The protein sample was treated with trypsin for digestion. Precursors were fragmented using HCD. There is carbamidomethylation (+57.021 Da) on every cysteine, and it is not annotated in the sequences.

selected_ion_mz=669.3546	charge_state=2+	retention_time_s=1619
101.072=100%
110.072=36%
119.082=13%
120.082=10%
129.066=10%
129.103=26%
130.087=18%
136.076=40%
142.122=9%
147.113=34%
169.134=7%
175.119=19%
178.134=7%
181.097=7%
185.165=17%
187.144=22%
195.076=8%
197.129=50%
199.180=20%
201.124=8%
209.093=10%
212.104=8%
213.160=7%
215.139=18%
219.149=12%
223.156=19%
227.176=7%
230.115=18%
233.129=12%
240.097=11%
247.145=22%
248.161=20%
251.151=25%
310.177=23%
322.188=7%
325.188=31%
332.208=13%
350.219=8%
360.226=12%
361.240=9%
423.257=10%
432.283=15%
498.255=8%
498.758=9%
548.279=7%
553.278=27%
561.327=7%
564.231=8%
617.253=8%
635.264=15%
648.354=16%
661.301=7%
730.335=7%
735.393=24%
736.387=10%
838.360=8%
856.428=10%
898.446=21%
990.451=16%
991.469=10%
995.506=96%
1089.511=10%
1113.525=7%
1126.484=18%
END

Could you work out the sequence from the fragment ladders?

Precursor neutral mass is 1336.695 Da (m/z 669.3546, charge state 2+).

Start at 19.018 (water plus a proton) and follow the y series from the C-terminus:
y1 147.113: +128.095 = K
y2 248.161: +101.048 = T
y3 361.240: +113.079 = L/I
y4 432.283: +71.043 = A
y5 561.327: +129.044 = E
y6 648.354: +87.027 = S
y7 735.393: +87.039 = S
y8 898.446: +163.053 = Y
y9 995.506: +97.060 = P
From the last y ion to the whole peptide (MH+): 342.20 = tentatively R + W, order unknown

Together the steps give [342.20 Da]PYSSEALTK, with each open stretch written as its mass. L stands for leucine or isoleucine, which have the same mass.

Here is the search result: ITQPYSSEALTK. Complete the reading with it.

Gap 342.20 -> ITQ (342.190)
Total: 1336.687 Da calculated, 1336.695 Da from the precursor.

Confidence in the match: confident, 99%
Annotation: 101.072 imm Q, 995.506 y9, 197.129 b2-H2O, 136.076 imm Y, 147.113 y1, 325.188 b3-H2O, 553.278 y10-H2O^2, 129.103 y1-H2O, 735.393 y7, 187.144 a2, 898.446 y8, 248.161 y2, 215.139 b2, 230.115 int. TQ, 130.087 y1-NH3, 648.354 y6, 432.283 y4, 635.264 int. PYSSEA, 498.758 y9^2 M+1, 361.240 y3, 212.104 int. TQ-H2O, 564.231 int. PYSSE, 498.255 y9^2, 561.327 y5